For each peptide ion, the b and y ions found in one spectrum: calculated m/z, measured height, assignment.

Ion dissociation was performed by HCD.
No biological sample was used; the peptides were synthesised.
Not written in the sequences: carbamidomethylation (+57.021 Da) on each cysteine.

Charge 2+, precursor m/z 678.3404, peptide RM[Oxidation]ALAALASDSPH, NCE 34
[156.077,57] [y1]
[253.130,100] [y2]
[304.144,2] [b2]
[315.673,3] [b6²⁺]
[340.162,14] [y3]
[372.215,10] [b7²⁺]
[375.181,1] [b3]
[407.734,7] [b8²⁺]
[451.250,1] [b9²⁺]
[455.188,4] [y4]
[488.265,1] [b4]
[508.763,1] [b10²⁺]
[542.221,8] [y5]
[552.279,1] [b11²⁺]
[559.302,4] [b5]
[600.806,1] [b12²⁺]
[613.258,6] [y6]
[630.339,15] [b6]
[726.342,2] [y7]
[743.423,13] [b7]
[797.379,2] [y8]
[814.460,7] [b8]
[868.416,2] [y9]
[901.492,2] [b9]
[981.500,1] [y10]
[1016.519,19] [b10]
[1052.537,1] [y11]
[1103.551,17] [b11]

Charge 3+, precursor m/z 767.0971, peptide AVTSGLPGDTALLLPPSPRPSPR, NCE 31
[171.113,10] [b2]
[175.119,1] [y1]
[272.160,3] [b3]
[359.193,2] [b4]
[416.214,4] [b5]
[447.251,1] [y8²⁺]
[456.257,1] [y4]
[495.778,10] [y9²⁺]
[529.298,4] [b6]
[552.320,3] [y10²⁺]
[608.862,4] [y11²⁺]
[665.404,4] [y12²⁺]
[700.922,3] [y13²⁺]
[751.446,17] [y14²⁺]
[808.960,2] [y15²⁺]
[837.470,6] [y16²⁺]
[885.997,100] [y17²⁺]
[893.495,1] [y8]
[942.539,4] [y18²⁺]
[971.044,9] [b20²⁺]
[971.049,9] [y19²⁺]
[990.548,7] [y9]
[1014.560,11] [b21²⁺]
[1014.565,11] [y20²⁺]
[1065.089,12] [y21²⁺]
[1103.632,1] [y10]
[1216.716,1] [y11]

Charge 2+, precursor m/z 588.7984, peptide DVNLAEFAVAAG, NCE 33
[147.076,100] [y2]
[215.103,54] [b2]
[218.114,33] [y3]
[317.182,8] [y4]
[329.146,85] [b3]
[442.230,37] [b4]
[513.267,22] [b5]
[535.287,39] [y6]
[642.309,22] [b6]
[789.378,33] [b7]
[860.415,84] [b8]
[959.483,18] [b9]

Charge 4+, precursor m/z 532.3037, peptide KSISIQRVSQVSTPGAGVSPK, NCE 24
[147.113,2] [y1]
[216.134,1] [b2]
[244.166,2] [y2]
[279.666,1] [y6²⁺]
[331.198,3] [y3]
[356.703,100] [y8²⁺]
[376.556,1] [b10³⁺]
[407.227,5] [y9²⁺]
[407.251,1] [b7²⁺]
[409.579,1] [b11³⁺]
[416.250,1] [b4]
[430.266,2] [y4]
[438.589,7] [b12³⁺]
[456.785,1] [b8²⁺]
[472.272,1] [b13³⁺]
[487.287,9] [y5]
[500.301,2] [b9²⁺]
[558.325,4] [y6]
[564.330,29] [b10²⁺]
[566.316,1] [b17³⁺]
[613.864,24] [b11²⁺]
[615.346,14] [y7]
[657.380,20] [b12²⁺]
[657.393,20] [b6]
[707.904,40] [b13²⁺]
[712.399,57] [y8]
[784.941,5] [b15²⁺]
[813.446,6] [y9]
[848.971,1] [b17²⁺]
[898.505,1] [b18²⁺]
[900.479,1] [y10]
[999.595,1] [b9]

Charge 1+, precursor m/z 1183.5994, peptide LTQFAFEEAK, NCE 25
[215.139,2] [b2]
[218.150,11] [y2]
[343.198,15] [b3]
[347.193,16] [y3]
[476.235,62] [y4]
[490.266,24] [b4]
[561.303,43] [b5]
[623.304,100] [y5]
[694.341,60] [y6]
[708.372,32] [b6]
[837.414,44] [b7]
[841.409,47] [y7]
[966.457,47] [b8]
[969.468,24] [y8]
[1037.494,40] [b9]
[1070.515,11] [y9]

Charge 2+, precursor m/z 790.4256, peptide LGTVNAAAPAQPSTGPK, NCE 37
[147.113,1] [y1]
[171.113,7] [b2]
[244.166,10] [y2]
[272.160,18] [b3]
[301.187,11] [y3]
[371.229,1] [b4]
[402.235,14] [y4]
[441.738,3] [y9²⁺]
[477.256,1] [y10²⁺]
[485.272,1] [b5]
[489.267,5] [y5]
[556.309,3] [b6]
[586.320,100] [y6]
[627.346,1] [b7]
[714.378,5] [y7]
[785.415,5] [y8]
[882.468,72] [y9]
[953.505,27] [y10]
[1024.542,18] [y11]
[1095.579,8] [y12]
[1209.622,10] [y13]

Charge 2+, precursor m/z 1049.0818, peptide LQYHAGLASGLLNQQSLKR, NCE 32
[175.119,42] [y1]
[242.150,48] [b2]
[303.214,14] [y2]
[542.272,51] [b4]
[613.309,45] [b5]
[631.389,11] [y5]
[670.331,22] [b6]
[759.447,8] [y6]
[778.449,10] [y15²⁺]
[783.415,39] [b7]
[846.979,73] [y16²⁺]
[854.452,29] [b8]
[873.490,21] [y7]
[928.510,41] [y17²⁺]
[941.484,11] [b9]
[986.574,25] [y8]
[998.505,8] [b10]
[1099.658,7] [y9]
[1111.589,9] [b11]
[1156.680,35] [y10]
[1243.712,59] [y11]
[1314.749,77] [y12]
[1427.833,25] [y13]
[1484.854,100] [y14]
[1555.891,76] [y15]

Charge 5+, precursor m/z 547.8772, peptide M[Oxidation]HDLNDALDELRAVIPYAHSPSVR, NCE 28
[175.119,3] [y1]
[285.102,3] [b2]
[314.131,5] [b5²⁺]
[338.510,5] [y9³⁺]
[341.685,9] [y6²⁺]
[371.645,25] [b6²⁺]
[377.204,5] [y7²⁺]
[400.129,6] [b3]
[407.163,5] [b7²⁺]
[507.262,31] [y9²⁺]
[513.213,10] [b4]
[522.635,7] [y14³⁺]
[545.304,17] [y5]
[563.804,3] [y10²⁺]
[565.649,13] [y15³⁺]
[603.992,97] [y16³⁺]
[627.255,9] [b5]
[641.686,100] [y17³⁺]
[665.365,24] [y18³⁺]
[682.363,9] [y6]
[703.708,13] [y19³⁺]
[742.282,29] [b6]
[753.400,3] [y7]
[755.851,2] [b13²⁺]
[813.320,12] [b7]
[916.464,3] [y8]
[1013.516,4] [y9]

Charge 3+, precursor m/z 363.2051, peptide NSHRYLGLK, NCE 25
[147.113,100] [y1]
[202.082,10] [b2]
[248.125,7] [b4²⁺]
[260.197,13] [y2]
[317.218,27] [y3]
[329.656,8] [b5²⁺]
[375.237,32] [y6²⁺]
[386.198,6] [b6²⁺]
[414.709,36] [b7²⁺]
[430.302,7] [y4]
[443.767,84] [y7²⁺]
[471.251,4] [b8²⁺]
[487.283,72] [y8²⁺]
[593.366,12] [y5]
[828.411,25] [b7]

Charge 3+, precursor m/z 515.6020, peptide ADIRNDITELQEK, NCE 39
[147.113,22] [y1]
[187.071,18] [b2]
[259.153,3] [y4²⁺]
[276.155,23] [y2]
[343.167,10] [b6²⁺]
[374.198,1] [y6²⁺]
[404.214,14] [y3]
[450.233,4] [b8²⁺]
[456.257,5] [b4]
[517.298,41] [y4]
[570.299,6] [b5]
[571.296,3] [b10²⁺]
[623.325,3] [y10²⁺]
[646.341,21] [y5]
[679.867,5] [y11²⁺]
[685.326,100] [b6]
[737.381,3] [y12²⁺]
[747.388,41] [y6]
[798.410,10] [b7]
[860.472,2] [y7]

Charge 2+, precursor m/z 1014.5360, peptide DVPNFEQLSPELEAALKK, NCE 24
[147.113,1] [y1]
[215.103,1] [b2]
[275.208,3] [y2]
[312.155,1] [b3]
[388.292,2] [y3]
[426.198,1] [b4]
[459.329,1] [y4]
[530.366,2] [y5]
[573.267,3] [b5]
[659.409,1] [y6]
[663.885,1] [y12²⁺]
[702.309,2] [b6]
[728.406,1] [y13²⁺]
[772.493,1] [y7]
[801.940,2] [y14²⁺]
[830.368,2] [b7]
[858.962,1] [y15²⁺]
[907.488,100] [y16²⁺]
[941.483,1] [b17²⁺]
[943.452,6] [b8]
[957.023,7] [y17²⁺]
[998.588,13] [y9]
[1030.484,4] [b9]
[1085.620,14] [y10]
[1198.704,5] [y11]
[1256.579,1] [b11]
[1326.763,4] [y12]
[1455.805,4] [y13]
[1498.706,1] [b13]
[1569.743,1] [b14]
[1602.874,1] [y14]
[1640.780,1] [b15]
[1716.917,1] [y15]
[1753.864,1] [b16]

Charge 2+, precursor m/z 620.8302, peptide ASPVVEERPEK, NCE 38
[147.113,4] [y1]
[159.076,4] [b2]
[256.129,4] [b3]
[355.198,6] [b4]
[373.208,7] [y3]
[443.735,4] [y7²⁺]
[493.269,4] [y8²⁺]
[529.309,8] [y4]
[541.796,26] [y9²⁺]
[585.312,2] [y10²⁺]
[658.352,21] [y5]
[787.394,40] [y6]
[868.452,4] [b8]
[886.463,100] [y7]
[985.531,26] [y8]
[1082.584,17] [y9]

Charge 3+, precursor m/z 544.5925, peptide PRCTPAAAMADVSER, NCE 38
[175.119,84] [y1]
[254.161,5] [b2]
[304.162,5] [y2]
[306.650,11] [b5²⁺]
[342.168,25] [b6²⁺]
[377.687,39] [b7²⁺]
[391.194,30] [y3]
[413.205,10] [b8²⁺]
[490.262,79] [y4]
[515.240,29] [b4]
[605.289,57] [y5]
[676.326,100] [y6]
[683.329,36] [b6]
[754.366,54] [b7]
[767.859,4] [y14²⁺]
[807.367,42] [y7]
[825.404,60] [b8]
[878.404,22] [y8]
[949.441,6] [y9]
[956.444,5] [b9]